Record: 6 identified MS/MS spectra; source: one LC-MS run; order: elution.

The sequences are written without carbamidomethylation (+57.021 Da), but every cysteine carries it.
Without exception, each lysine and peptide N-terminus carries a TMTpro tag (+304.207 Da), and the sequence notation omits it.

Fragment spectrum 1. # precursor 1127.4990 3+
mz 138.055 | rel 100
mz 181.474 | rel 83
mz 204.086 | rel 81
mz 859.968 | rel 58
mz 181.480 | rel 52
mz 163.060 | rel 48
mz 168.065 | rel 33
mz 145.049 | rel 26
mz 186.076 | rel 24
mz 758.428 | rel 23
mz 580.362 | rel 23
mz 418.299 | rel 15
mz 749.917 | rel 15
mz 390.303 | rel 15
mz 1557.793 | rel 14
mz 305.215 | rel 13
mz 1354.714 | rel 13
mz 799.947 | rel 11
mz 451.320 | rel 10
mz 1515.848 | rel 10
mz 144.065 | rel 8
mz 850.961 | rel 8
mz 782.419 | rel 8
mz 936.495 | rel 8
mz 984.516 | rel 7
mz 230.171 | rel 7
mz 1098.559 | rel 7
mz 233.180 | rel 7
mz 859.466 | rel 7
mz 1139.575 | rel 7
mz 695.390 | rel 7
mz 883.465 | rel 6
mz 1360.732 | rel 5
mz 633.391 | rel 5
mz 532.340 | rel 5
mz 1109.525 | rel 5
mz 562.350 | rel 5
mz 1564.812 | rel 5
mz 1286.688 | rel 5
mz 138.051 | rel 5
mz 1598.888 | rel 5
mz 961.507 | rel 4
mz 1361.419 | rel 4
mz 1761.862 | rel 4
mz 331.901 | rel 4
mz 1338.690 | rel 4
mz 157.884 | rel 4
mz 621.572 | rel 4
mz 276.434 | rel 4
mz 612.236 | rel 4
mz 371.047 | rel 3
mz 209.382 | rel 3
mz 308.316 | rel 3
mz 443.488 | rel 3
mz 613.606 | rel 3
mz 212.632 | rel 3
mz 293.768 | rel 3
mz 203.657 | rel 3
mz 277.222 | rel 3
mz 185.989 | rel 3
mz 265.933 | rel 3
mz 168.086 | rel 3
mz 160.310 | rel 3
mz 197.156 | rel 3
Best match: IN[+1864.6342]TTSDEK
Probability: 0.90
Identified fragments: 451.320 [y1] | 580.362 [y2] | 695.390 [y3] | 782.419 [y4] | 883.465 [y5] | 984.516 [y6] | 1098.559 [y7] | 418.299 [b1] | 532.340 [b2] | 633.391 [b3] | 936.495 [b6] | 562.350 [y2-18] | 390.303 [a1] | 138.055 [HexNAc fragment] | 144.065 [HexNAc fragment] | 168.065 [HexNAc-2H2O] | 186.076 [HexNAc-H2O] | 204.086 [HexNAc] | 758.428 [Y0^2] | 859.968 [Y1^2] | 961.507 [Y2^2] | 1515.848 [Y0] | 305.215 [tag ion]

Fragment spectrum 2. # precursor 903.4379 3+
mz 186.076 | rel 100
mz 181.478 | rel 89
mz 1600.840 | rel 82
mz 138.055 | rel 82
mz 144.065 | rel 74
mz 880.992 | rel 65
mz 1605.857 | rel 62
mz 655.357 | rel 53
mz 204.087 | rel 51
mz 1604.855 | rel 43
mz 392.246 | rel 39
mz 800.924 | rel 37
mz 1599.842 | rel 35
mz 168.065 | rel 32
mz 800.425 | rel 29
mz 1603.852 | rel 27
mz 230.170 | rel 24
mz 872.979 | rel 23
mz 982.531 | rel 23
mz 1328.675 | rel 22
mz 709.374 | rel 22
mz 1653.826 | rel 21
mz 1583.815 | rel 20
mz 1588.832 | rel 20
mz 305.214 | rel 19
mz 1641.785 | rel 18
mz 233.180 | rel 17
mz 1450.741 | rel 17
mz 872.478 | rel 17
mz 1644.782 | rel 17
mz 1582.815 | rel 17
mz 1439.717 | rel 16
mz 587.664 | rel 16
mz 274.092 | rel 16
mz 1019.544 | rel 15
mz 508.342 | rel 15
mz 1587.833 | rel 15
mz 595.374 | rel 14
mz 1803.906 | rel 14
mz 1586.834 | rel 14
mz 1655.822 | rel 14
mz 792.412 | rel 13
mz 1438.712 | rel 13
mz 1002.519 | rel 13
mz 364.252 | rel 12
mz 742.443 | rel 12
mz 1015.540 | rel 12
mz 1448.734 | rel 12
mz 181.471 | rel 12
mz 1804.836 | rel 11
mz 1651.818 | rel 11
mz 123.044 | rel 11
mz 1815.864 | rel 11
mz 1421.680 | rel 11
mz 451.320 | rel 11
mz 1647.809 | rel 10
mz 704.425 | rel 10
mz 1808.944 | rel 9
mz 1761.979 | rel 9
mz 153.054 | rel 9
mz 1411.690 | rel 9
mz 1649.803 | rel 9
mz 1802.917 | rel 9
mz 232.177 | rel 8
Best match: SPTRGSEFSGK + O-linked sugar of composition HexNAc1Hex1NeuAc2 (+947.323 Da) (site open)
Probability: 0.90
Identified fragments: 451.320 [y1] | 508.342 [y2] | 595.374 [y3] | 742.443 [y4] | 1015.540 [y7] | 392.246 [b1] | 1019.544 [b7] | 1002.519 [b7-17] | 364.252 [a1] | 138.055 [HexNAc fragment] | 144.065 [HexNAc fragment] | 168.065 [HexNAc-2H2O] | 186.076 [HexNAc-H2O] | 204.087 [HexNAc] | 274.092 [NeuAc-H2O] | 587.664 [Y0^3] | 655.357 [Y1^3] | 880.992 [Y0^2] | 982.531 [Y1^2] | 305.214 [tag ion]

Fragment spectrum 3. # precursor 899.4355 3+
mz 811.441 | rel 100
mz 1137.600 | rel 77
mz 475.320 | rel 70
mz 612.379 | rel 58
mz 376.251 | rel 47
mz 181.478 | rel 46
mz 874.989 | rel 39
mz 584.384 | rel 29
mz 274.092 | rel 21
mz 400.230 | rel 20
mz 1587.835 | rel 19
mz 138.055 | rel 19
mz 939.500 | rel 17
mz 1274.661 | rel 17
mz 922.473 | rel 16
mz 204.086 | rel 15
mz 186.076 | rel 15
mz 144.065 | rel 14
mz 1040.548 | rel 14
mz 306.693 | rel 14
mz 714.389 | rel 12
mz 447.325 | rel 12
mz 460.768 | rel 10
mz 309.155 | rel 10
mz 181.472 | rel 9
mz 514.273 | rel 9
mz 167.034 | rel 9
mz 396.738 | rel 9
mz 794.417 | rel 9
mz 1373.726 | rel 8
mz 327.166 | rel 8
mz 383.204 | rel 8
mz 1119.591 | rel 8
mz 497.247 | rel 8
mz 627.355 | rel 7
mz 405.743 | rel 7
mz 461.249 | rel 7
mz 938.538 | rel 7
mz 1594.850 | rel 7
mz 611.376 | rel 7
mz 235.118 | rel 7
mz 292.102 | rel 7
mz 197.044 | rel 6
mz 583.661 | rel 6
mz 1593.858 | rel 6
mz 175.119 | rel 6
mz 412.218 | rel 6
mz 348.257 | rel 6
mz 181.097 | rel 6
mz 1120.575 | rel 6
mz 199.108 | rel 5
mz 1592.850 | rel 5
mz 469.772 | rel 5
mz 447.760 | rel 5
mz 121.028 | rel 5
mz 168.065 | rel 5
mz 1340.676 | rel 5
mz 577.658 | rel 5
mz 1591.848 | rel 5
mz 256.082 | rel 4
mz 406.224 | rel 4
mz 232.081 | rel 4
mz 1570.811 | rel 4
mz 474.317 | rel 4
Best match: AVHPTQPSINPAGR plus O-linked sugar of composition HexNAc1Hex1NeuAc2 (+947.323 Da), site not determined
Probability: 0.90
Identified fragments: 175.119 [y1] | 400.230 [y4] | 514.273 [y5] | 627.355 [y6] | 714.389 [y7] | 811.441 [y8] | 406.224 [y8^2] | 939.500 [y9] | 1040.548 [y10] | 1137.600 [y11] | 1274.661 [y12] | 1373.726 [y13] | 376.251 [b1] | 475.320 [b2] | 612.379 [b3] | 306.693 [b3^2] | 405.743 [b5^2] | 938.538 [b6] | 469.772 [b6^2] | 383.204 [y4-17] | 497.247 [y5-17] | 794.417 [y8-17] | 922.473 [y9-17] | 461.249 [y9-18^2] | 1119.591 [y11-18] | 1120.575 [y11-17] | 396.738 [b5-18^2] | 460.768 [b6-18^2] | 348.257 [a1] | 447.325 [a2] | 584.384 [a3] | 138.055 [HexNAc fragment] | 144.065 [HexNAc fragment] | 168.065 [HexNAc-2H2O] | 186.076 [HexNAc-H2O] | 204.086 [HexNAc] | 274.092 [NeuAc-H2O] | 292.102 [NeuAc] | 583.661 [Y0^3] | 874.989 [Y0^2] | 181.097 [int. PT-18] | 199.108 [int. PT] | 235.118 [int. HP] | 309.155 [int. PTQ-18] | 327.166 [int. PTQ] | 412.218 [int. PSIN]

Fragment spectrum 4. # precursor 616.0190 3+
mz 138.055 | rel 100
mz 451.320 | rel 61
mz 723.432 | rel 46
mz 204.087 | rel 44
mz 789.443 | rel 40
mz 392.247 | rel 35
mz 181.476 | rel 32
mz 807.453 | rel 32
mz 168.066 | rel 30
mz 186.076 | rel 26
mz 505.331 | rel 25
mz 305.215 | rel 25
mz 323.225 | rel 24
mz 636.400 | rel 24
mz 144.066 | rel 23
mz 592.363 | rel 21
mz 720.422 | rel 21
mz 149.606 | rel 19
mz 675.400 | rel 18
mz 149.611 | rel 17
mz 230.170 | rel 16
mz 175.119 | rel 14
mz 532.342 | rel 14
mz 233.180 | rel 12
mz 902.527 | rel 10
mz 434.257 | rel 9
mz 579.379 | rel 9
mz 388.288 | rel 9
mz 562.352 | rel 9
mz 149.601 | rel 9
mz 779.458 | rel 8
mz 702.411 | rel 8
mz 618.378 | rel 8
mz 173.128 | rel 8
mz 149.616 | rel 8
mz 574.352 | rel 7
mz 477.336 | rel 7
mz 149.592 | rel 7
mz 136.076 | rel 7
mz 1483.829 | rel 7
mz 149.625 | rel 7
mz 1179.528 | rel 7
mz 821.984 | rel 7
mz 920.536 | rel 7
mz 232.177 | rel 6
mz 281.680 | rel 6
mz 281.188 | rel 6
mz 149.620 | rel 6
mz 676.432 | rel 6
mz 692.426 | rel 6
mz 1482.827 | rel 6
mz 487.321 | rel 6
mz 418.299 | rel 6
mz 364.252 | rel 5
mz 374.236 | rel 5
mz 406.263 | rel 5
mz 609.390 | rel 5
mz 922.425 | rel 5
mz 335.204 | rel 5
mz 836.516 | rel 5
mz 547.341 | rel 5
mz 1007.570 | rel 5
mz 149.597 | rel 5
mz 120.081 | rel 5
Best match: SISQSISGQK with O-linked sugar of composition HexNAc1 (+203.079 Da) (unlocalised)
Probability: 0.90
Identified fragments: 451.320 [y1] | 579.379 [y2] | 636.400 [y3] | 723.432 [y4] | 836.516 [y5] | 392.247 [b1] | 505.331 [b2] | 592.363 [b3] | 720.422 [b4] | 807.453 [b5] | 920.536 [b6] | 1007.570 [b7] | 562.352 [y2-17] | 281.680 [y2-17^2] | 487.321 [b2-18] | 574.352 [b3-18] | 702.411 [b4-18] | 789.443 [b5-18] | 902.527 [b6-18] | 364.252 [a1] | 477.336 [a2] | 692.426 [a4] | 779.458 [a5] | 138.055 [HexNAc fragment] | 144.066 [HexNAc fragment] | 168.066 [HexNAc-2H2O] | 186.076 [HexNAc-H2O] | 204.087 [HexNAc] | 821.984 [Y0^2] | 305.215 [tag ion]

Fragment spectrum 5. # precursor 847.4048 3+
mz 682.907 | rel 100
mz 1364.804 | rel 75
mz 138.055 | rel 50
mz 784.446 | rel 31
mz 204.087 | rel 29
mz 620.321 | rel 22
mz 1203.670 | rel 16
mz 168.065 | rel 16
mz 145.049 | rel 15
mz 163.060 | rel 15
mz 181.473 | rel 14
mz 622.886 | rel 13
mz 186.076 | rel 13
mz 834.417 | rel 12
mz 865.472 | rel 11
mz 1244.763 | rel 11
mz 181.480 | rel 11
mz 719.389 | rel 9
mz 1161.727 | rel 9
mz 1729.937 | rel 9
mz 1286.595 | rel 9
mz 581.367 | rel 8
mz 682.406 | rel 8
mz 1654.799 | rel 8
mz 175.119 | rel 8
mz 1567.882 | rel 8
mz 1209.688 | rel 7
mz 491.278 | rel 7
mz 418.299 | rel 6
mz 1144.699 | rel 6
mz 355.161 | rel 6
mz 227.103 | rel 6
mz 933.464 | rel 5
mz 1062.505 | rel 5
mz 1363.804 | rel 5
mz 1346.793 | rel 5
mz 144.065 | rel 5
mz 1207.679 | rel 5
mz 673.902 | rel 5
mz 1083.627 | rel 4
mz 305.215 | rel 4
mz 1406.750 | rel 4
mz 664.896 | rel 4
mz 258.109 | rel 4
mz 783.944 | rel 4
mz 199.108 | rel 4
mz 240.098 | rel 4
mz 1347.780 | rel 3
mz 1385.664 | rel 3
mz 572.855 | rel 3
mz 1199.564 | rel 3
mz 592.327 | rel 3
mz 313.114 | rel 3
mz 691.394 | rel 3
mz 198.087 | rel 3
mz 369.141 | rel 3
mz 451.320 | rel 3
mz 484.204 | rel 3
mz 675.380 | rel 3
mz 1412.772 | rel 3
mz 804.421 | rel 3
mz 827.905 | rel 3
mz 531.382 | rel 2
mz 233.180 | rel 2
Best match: LLN[+1378.4757]QTLR
Probability: 0.90
Identified fragments: 175.119 [y1] | 418.299 [b1] | 531.382 [b2] | 138.055 [HexNAc fragment] | 144.065 [HexNAc fragment] | 168.065 [HexNAc-2H2O] | 186.076 [HexNAc-H2O] | 204.087 [HexNAc] | 581.367 [Y0^2] | 682.907 [Y1^2] | 784.446 [Y2^2] | 865.472 [Y3^2] | 1161.727 [Y0] | 1364.804 [Y1] | 1567.882 [Y2] | 1729.937 [Y3] | 305.215 [tag ion]

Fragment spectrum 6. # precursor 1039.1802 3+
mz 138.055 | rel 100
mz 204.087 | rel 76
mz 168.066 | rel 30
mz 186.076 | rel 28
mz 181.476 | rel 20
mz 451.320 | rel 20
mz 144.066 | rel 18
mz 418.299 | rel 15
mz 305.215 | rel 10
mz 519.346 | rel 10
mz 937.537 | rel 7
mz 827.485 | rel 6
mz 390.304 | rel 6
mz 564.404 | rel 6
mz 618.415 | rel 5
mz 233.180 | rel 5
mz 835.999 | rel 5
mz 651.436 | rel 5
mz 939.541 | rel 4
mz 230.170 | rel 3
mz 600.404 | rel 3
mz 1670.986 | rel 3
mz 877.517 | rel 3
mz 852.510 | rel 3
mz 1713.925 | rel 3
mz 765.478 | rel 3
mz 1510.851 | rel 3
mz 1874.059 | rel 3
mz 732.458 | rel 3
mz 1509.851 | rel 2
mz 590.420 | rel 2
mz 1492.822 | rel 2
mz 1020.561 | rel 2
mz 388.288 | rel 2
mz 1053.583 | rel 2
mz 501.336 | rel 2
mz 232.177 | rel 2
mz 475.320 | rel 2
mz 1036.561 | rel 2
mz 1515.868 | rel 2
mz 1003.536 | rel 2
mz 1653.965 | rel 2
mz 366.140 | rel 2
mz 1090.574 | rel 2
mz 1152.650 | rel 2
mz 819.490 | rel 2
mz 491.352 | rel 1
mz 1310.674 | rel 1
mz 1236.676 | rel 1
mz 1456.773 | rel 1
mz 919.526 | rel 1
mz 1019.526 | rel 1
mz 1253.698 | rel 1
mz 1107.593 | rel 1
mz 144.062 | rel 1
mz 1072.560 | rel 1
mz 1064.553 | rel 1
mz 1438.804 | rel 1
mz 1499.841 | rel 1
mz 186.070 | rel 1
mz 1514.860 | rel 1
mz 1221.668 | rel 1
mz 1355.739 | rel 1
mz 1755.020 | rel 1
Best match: LTVNSSNSIK with an N-glycan of about 1445 Da, composition not settled
Probability: 0.90
Identified fragments: 451.320 [y1] | 564.404 [y2] | 651.436 [y3] | 765.478 [y4] | 852.510 [y5] | 939.541 [y6] | 1053.583 [y7] | 1152.650 [y8] | 1253.698 [y9] | 418.299 [b1] | 519.346 [b2] | 618.415 [b3] | 732.458 [b4] | 819.490 [b5] | 1020.561 [b7] | 1107.593 [b8] | 1036.561 [y7-17] | 1236.676 [y9-17] | 501.336 [b2-18] | 600.404 [b3-18] | 1003.536 [b7-17] | 1090.574 [b8-17] | 390.304 [a1] | 491.352 [a2] | 590.420 [a3] | 138.055 [HexNAc fragment] | 144.066 [HexNAc fragment] | 168.066 [HexNAc-2H2O] | 186.076 [HexNAc-H2O] | 204.087 [HexNAc] | 366.140 [HexHexNAc] | 835.999 [Y0^2] | 937.537 [Y1^2] | 1670.986 [Y0] | 1874.059 [Y1] | 305.215 [tag ion]

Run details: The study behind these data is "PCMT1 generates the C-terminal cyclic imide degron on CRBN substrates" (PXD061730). Organisms in this study: Homo sapiens and Mus musculus. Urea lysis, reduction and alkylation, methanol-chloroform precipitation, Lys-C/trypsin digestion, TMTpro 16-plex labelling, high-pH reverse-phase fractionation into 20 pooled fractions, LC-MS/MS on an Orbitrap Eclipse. The digest was prepared with trypsin. Instrument: Orbitrap Eclipse, HCD.